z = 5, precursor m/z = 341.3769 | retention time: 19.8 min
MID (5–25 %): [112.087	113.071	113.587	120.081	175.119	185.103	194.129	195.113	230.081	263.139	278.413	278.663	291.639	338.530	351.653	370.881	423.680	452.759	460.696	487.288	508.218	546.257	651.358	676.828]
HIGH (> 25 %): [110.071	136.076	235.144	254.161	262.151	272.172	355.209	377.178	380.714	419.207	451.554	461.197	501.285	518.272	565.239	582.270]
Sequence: PRPPGRPVSGHGMDSR (very high, 99%)
Mods: none | Chemical formula: C70H115N27O21S | Mass error: -0.0 ppm | Cleavages seen: 10 of 15 | Observed mass: 1701.848 Da | Residues whose order the peaks leave open: P1-R2, G5-V8, S9-G10
Fragment matches:
175.12 → y1
262.15 → y2
377.18 → y3
508.22 → y4
565.24 → y5
351.65 → y6^2
423.68 → y8^2
419.21 → y12^3
676.83 → y13^2
451.55 → y13^3
254.16 → b2
501.29 → b10^2
195.11 → internal PP
110.07 → H immonium
112.09 → R-NH3 immonium

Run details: Species sampled: Homo sapiens. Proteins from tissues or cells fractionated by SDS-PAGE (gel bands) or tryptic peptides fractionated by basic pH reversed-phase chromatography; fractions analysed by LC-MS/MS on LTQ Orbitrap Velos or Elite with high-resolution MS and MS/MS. Experimental condition: clinical group: histologically normal; time: adult; material: frontal cortex; extract: basic reversed-phase peptide fractionation; method: basic reversed-phase fractionation, LTQ Orbitrap Elite; fraction: 18. Proteins were cut into peptides with trypsin. Fragmentation by HCD.